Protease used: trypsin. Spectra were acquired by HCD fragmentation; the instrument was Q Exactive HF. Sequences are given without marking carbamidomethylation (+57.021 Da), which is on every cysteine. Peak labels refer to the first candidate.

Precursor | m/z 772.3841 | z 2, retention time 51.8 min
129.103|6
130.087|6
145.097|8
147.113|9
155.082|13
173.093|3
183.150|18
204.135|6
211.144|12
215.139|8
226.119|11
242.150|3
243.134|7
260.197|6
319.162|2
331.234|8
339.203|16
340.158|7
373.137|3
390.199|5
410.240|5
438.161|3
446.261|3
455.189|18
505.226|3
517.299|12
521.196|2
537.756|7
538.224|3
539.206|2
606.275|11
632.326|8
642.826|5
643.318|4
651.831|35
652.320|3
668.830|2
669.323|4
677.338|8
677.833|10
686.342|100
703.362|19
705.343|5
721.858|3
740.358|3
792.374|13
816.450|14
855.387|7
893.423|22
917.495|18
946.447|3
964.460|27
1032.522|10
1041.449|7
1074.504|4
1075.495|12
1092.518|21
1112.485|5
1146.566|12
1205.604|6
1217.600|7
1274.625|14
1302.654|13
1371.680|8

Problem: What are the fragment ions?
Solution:
129.103	y1-H2O+
130.087	y1-NH3+
145.097	a2+
147.113	y1+
155.082	b2-H2O+
173.093	b2+
215.139	int. TL
226.119	int. APG
242.150	a3+
260.197	y2+
331.234	y3+
373.137	int. ADAD
446.261	y4+
455.189	int. PGAND
517.299	y5+
632.326	y6+
677.338	y14-H2O++
677.833	y14-NH3++
686.342	y14++
703.362	y7+
721.858	y15++
816.450	y8+
917.495	y9+
1032.522	y10+
1146.566	y11+
1217.600	y12+
1274.625	y13+
1371.680	y14+

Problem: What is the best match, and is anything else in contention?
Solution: TAPGANDTLADADALK (prob. 99%)

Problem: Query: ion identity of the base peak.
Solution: m/z 686.342, ion y14++, the last 14 residues (PGANDTLADADALK), charge 2+.

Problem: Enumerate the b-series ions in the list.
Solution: b2.

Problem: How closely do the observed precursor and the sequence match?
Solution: A theoretical m/z of 772.3836 puts the error at +0.7 ppm.

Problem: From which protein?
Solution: YqeY family protein (PBR_2748, D8DZ35), residues 38 to 53.